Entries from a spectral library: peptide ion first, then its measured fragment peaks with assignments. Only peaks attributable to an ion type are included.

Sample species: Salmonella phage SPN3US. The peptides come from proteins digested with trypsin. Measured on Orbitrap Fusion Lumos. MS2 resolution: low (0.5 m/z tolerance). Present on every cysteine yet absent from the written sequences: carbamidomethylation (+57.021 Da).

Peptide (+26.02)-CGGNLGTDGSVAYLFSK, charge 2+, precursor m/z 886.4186
  129.2 : 16.83% <y1-H2O>
  136.1 : 14.65% <immonium Y>
  147.1 : 11.96% <y1>
  187.1 : 34.35% <b1>
  217.1 : 14.44% <y2-NH3>
  234.3 : 22.16% <y2>
  244.1 : 22.36% <b2>
  301.1 : 35.42% <b3>
  381.2 : 41.53% <y3>
  387.2 : 27.20% <a4>
  415.2 : 100.00% <b4>
  416.2 : 13.98% <b4 iso1>
  494.4 : 32.23% <y4>
  500.3 : 11.39% <a5>
  528.2 : 55.27% <b5>
  529.2 : 9.38% <b5 iso1>
  585.3 : 10.97% <b6>
  657.5 : 26.71% <y5>
  669.3 : 10.26% <b7-NH3>
  728.5 : 16.78% <y6>
  877.5 : 12.66% <parent-H2O 2+>
  971.5 : 12.50% <y9>
  1086.5 : 13.24% <y10>
  1244.7 : 24.93% <y12>
Posterior probability: 0.90